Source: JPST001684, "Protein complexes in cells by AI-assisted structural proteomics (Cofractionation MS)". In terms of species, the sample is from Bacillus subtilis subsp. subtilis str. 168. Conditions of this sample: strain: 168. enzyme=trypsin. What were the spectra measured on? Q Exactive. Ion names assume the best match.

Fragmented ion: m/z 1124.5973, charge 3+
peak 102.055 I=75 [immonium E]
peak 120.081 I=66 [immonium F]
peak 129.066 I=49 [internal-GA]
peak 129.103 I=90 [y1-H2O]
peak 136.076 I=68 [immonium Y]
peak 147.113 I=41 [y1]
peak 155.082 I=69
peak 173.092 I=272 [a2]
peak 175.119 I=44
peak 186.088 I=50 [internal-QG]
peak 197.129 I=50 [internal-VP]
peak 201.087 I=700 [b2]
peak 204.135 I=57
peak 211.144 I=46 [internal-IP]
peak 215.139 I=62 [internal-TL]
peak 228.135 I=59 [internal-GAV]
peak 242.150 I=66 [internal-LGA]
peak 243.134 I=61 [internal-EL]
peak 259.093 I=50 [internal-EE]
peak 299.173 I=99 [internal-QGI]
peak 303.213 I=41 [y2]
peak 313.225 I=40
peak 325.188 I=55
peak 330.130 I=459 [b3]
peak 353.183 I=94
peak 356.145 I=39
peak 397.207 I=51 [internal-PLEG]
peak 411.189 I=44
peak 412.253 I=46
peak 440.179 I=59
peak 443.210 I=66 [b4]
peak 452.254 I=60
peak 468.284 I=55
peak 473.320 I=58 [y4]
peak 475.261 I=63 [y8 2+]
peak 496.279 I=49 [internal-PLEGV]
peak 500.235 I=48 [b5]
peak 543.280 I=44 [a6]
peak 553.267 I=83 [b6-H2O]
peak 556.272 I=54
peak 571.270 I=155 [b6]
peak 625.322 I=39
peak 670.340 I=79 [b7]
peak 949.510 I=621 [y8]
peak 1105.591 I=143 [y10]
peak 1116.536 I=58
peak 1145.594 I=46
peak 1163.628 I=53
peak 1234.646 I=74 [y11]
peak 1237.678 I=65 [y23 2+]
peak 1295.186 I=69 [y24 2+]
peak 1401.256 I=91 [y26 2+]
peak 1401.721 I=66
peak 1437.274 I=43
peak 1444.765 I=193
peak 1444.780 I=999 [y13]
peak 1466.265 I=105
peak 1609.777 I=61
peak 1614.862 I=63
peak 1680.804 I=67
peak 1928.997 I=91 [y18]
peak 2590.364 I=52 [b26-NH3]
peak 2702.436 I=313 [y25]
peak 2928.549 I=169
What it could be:
1. AEELGAVLDFTLLAGEQGIPLEGVPSYEAVRK, 0.99
Calculated mass: 3370.7660 Da
Source protein: Uncharacterized protein YwcH (ywcH, P39606)
Organism: Bacillus subtilis
Precursor neutral mass: 3370.770 Da